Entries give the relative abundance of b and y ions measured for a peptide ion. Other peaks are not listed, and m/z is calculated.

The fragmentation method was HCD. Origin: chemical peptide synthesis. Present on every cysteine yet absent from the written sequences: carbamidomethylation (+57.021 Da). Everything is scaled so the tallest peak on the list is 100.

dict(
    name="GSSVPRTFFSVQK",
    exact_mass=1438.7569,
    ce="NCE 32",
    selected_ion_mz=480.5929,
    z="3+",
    productMz=[555.309,147.113,648.359,604.843,145.061,275.171,461.272,1109.610,608.340,374.240],
    intensity=[100.0,44.2,33.8,12.2,11.1,8.7,6.1,4.3,3.1,2.7],
    annotation=["y9^2","y1","y11^2","y10^2","b2","y2","y4","y9","y5","y3"]
)

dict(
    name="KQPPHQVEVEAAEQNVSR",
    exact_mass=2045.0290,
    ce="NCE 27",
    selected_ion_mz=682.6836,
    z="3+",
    productMz=[895.445,803.401,622.325,874.438,586.807,472.751,732.363,1003.480,657.844,522.285,603.321,358.696,1102.549,408.230,722.365,1231.591,798.392,475.262,257.161,588.325,262.151,786.394,944.495,361.219,959.474,1043.563,1330.660,846.919,892.950,843.416,175.119,716.384,815.452,551.778,402.204,502.244,366.685,1172.606,1243.643,294.666,437.723,1443.723,302.164],
    intensity=[100.0,42.8,41.4,41.0,37.3,36.1,35.9,31.0,27.3,26.8,26.7,18.9,16.4,15.6,13.5,12.8,11.9,11.7,11.1,9.4,9.1,8.6,6.7,5.6,5.6,5.1,5.1,4.9,4.5,4.4,4.0,3.3,3.2,3.2,3.1,3.0,2.9,2.9,2.8,2.2,2.1,2.0,1.8],
    annotation=["y16^2","y7","b11^2","y8","b10^2","b8^2","y6","y9","b12^2","b9^2","y5","b6^2","y10","b7^2","b13^2","y11","y14^2","y4","b2","b5","y2","b14^2","b8","y3","y17^2","b9","y12","y15^2","b16^2","b15^2","y1","b6","b7","y10^2","y7^2","y9^2","y6^2","b10","b11","b5^2","y8^2","b13","y5^2"]
)

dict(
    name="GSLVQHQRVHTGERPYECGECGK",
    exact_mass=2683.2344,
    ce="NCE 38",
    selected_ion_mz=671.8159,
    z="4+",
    productMz=[776.683,733.997,809.706,204.134,364.165,258.145,147.113,688.311,840.349,771.819,847.401,145.061,453.749,710.260,645.625,774.366,550.229,731.352,357.213,628.263],
    intensity=[100.0,87.9,87.8,68.2,63.0,59.1,48.7,41.0,19.7,18.4,17.3,15.6,15.3,14.8,12.1,11.6,11.6,9.9,9.1,7.3],
    annotation=["y19^3","y18^3","y20^3","y2","y3","b3","y1","y17^3","y14^2","y13^2","y21^3","b2","b8^2","y6","y16^3","b20^3","y5","b19^3","b4","y10^2"]
)

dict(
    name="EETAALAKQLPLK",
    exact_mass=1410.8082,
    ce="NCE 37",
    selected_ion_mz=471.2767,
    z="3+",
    productMz=[357.250,147.113,797.524,491.326,726.487,470.334,399.266,526.845,598.392,260.197,455.808,910.608,577.369,981.646,259.092,363.747],
    intensity=[100.0,71.2,61.3,41.8,37.3,33.1,27.8,26.9,25.3,24.4,24.4,16.5,13.9,11.2,7.6,6.6],
    annotation=["y3","y1","y7","y9^2","y6","y4","y7^2","y10^2","y5","y2","y8^2","y8","y11^2","y9","b2","y6^2"]
)

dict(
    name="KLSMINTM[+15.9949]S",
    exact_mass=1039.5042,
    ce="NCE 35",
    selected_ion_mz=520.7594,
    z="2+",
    productMz=[253.085,573.343,687.386,788.433,460.259,242.186,354.133,106.050,394.720,329.218,468.176,344.197,468.238,935.469,287.175,581.260],
    intensity=[100.0,88.4,59.6,55.8,49.7,48.9,48.7,41.4,41.2,19.6,17.0,15.7,7.3,3.8,3.3,3.2],
    annotation=["y2","b5","b6","b7","b4","b2","y3","y1","b7^2","b3","y4","b6^2","b8^2","b8","b5^2","y5"]
)